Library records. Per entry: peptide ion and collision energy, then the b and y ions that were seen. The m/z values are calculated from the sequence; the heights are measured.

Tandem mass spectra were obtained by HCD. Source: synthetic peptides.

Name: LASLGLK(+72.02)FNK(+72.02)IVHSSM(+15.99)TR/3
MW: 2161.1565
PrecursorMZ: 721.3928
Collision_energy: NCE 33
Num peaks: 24
175.119 26 y1
185.128 97 b2
272.160 84 b3
367.666 11 y6(2+)
417.200 6 y7(2+)
423.202 7 y3
442.266 13 b5
510.234 20 y4
573.800 12 y9(2+)
597.266 59 y5
630.822 43 y10(2+)
704.356 100 y11(2+)
734.325 100 y6
804.414 83 y12(2+)
833.393 76 y7
860.956 28 y13(2+)
889.467 95 y14(2+)
946.009 13 y15(2+)
946.477 43 y8
989.525 20 y16(2+)
1025.043 6 y17(2+)
1146.594 17 y9
1260.636 31 y10
1407.705 31 y11

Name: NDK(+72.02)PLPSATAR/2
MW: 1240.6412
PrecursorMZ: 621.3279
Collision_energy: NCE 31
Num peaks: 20
175.119 24 y1
230.077 5 b2
246.156 2 y2
301.666 2 y6(2+)
358.208 1 y7(2+)
406.735 1 y8(2+)
418.241 1 y4
430.193 39 b3
505.273 2 y5
506.793 7 y9(2+)
527.246 4 b4
534.272 2 b10(2+)
564.306 1 y10(2+)
602.326 30 y6
640.330 1 b5
715.410 9 y7
812.462 100 y8
824.415 1 b7
1012.579 5 y9
1127.605 1 y10

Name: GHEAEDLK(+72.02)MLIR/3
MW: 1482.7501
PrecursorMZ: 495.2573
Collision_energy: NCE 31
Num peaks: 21
175.119 69 y1
195.088 31 b2
266.667 3 y4(2+)
288.203 22 y2
324.130 15 b3
366.725 4 y5(2+)
376.664 2 b7(2+)
395.167 8 b4
401.287 41 y3
423.267 5 y6(2+)
476.722 3 b8(2+)
524.210 3 b5
532.328 100 y4
598.784 3 b10(2+)
639.237 37 b6
655.326 1 b11(2+)
752.321 49 b7
845.528 2 y6
952.437 12 b8
960.555 1 y7
1196.562 1 b10

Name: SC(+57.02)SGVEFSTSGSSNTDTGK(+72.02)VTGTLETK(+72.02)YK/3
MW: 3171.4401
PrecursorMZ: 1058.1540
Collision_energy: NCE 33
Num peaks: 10
147.113 20 y1
310.176 14 y2
510.292 18 y3
611.340 44 y4
740.383 22 y5
853.467 19 y6
954.514 18 y7
1011.536 60 y8
1112.583 100 y9
1211.652 49 y10

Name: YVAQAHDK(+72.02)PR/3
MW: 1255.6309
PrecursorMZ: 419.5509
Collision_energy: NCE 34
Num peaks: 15
175.119 13 y1
263.139 8 b2
272.172 33 y2
362.690 73 y5(2+)
398.209 32 y6(2+)
462.235 7 b4
462.238 7 y7(2+)
472.288 74 y3
497.757 42 y8(2+)
547.291 13 y9(2+)
587.315 89 y4
724.374 81 y5
795.411 100 y6
923.469 9 y7
994.506 4 y8